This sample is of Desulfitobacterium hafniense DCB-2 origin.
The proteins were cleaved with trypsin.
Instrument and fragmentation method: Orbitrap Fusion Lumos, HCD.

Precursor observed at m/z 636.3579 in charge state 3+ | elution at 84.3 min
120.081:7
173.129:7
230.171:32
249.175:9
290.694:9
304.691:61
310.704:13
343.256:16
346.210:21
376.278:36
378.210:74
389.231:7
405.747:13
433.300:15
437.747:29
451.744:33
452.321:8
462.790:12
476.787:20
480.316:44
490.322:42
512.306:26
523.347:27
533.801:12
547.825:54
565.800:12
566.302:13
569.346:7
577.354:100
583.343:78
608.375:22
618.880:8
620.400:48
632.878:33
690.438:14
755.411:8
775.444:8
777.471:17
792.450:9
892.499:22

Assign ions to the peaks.
376.278 is y1; 433.300 is y2; 490.322 is y3; 577.354 is y4; 690.438 is y5; 777.471 is y6; 892.499 is y7; 343.256 is b1; 480.316 is b2; 608.375 is b3; 304.691 is b3++; 755.411 is b4; 378.210 is b4++; 451.744 is b5++; 565.800 is b7++; 437.747 is y7-H2O++; 452.321 is a2; 120.081 is imm(F); 230.171 is whole tag; 566.302 is b7++ isotope

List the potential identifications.
[TMT6plex]-IHQM[Oxidation]FLDSISGGK[TMT6plex]
Estimated probability: 99%

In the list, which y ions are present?
y1, y2, y3, y4, y5, y6 and y7.